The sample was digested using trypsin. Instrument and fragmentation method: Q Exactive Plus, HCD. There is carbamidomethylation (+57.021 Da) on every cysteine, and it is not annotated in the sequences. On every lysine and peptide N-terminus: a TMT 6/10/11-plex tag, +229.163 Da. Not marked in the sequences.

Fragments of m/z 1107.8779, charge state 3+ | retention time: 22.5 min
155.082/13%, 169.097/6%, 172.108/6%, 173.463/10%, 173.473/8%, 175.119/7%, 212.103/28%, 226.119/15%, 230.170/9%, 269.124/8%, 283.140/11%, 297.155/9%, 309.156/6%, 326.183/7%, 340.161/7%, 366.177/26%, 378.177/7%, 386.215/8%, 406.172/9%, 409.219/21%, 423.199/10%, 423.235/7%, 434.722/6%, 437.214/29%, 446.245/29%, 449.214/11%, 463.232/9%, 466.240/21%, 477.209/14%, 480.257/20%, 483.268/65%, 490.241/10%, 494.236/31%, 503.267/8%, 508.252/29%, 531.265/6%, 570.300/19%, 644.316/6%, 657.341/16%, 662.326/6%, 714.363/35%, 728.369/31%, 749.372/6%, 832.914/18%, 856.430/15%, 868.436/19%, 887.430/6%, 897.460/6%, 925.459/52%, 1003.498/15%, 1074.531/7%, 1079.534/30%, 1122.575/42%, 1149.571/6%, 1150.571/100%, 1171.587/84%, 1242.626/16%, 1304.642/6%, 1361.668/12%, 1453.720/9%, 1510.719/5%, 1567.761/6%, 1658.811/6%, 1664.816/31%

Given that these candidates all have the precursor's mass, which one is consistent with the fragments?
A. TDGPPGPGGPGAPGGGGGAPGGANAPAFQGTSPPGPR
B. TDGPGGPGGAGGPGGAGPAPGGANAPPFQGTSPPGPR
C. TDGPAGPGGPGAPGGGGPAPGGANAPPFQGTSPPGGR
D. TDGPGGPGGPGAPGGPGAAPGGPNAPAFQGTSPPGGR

(D)

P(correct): 99%
Peak assignments: 175.119: y1, 386.215: y4, 483.268: y5, 570.300: y6, 728.369: y8, 856.430: y9, 1003.498: y10, 1074.531: y11, 1171.587: y12, 1242.626: y13, 1453.720: y15, 1567.761: y17, 1664.816: y18, 832.914: y18++, 446.245: b2, 503.267: b3, 657.341: b5, 714.363: b6, 868.436: b8, 925.459: b9, 1079.534: b11, 1150.571: b12, 1304.642: b14, 1361.668: b15, 466.240: y5-NH3, 897.460: a9, 1122.575: a12, 155.082: int. GP, 169.097: int. AP, 212.103: int. PN, 226.119: int. PGA, 269.124: int. GPN, 283.140: int. PNA, 297.155: int. PGAA, 309.156: int. PGGP, 340.161: int. GPNA, 366.177: int. PGGPG, 423.199: int. PGGPN, 437.214: int. PGGPGA, 494.236: int. PGGPNA, 230.170: tag ion